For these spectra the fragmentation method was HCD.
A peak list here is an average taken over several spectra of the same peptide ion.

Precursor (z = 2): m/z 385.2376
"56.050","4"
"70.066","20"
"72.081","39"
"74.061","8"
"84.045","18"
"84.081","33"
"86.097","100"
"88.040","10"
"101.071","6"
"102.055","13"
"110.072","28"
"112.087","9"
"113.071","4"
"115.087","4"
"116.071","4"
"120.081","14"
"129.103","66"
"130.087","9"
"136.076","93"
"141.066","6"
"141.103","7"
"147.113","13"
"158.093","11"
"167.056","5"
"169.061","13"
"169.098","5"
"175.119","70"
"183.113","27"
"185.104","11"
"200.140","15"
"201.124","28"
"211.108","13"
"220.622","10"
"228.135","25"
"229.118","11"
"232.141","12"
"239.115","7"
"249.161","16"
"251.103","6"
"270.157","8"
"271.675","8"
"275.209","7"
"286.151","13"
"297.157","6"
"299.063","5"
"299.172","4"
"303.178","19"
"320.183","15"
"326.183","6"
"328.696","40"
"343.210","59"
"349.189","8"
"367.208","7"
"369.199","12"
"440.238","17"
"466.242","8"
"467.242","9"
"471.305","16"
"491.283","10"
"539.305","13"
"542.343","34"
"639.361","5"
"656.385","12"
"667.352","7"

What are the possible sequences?
1) LNAKPAR [0.99]

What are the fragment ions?
86.097 = imm L/I, 175.119 = y(1), 343.210 = y(3), 328.696 = y(6)^2, 542.343 = y(5), 84.081 = imm K-NH3, 228.135 = b(2), 70.066 = imm P, 471.305 = y(4), 320.183 = y(6)-NH3^2, 200.140 = a(2), 211.108 = b(2)-NH3, 656.385 = y(6), 158.093 = y(1)-NH3, 112.087 = imm R-NH3, 271.675 = y(5)^2, 326.183 = y(3)-NH3, 639.361 = y(6)-NH3, 299.172 = b(3)

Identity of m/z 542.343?
The peak at m/z 542.343 comes from y(5), that is, the last 5 residues (AKPAR), charge 1+.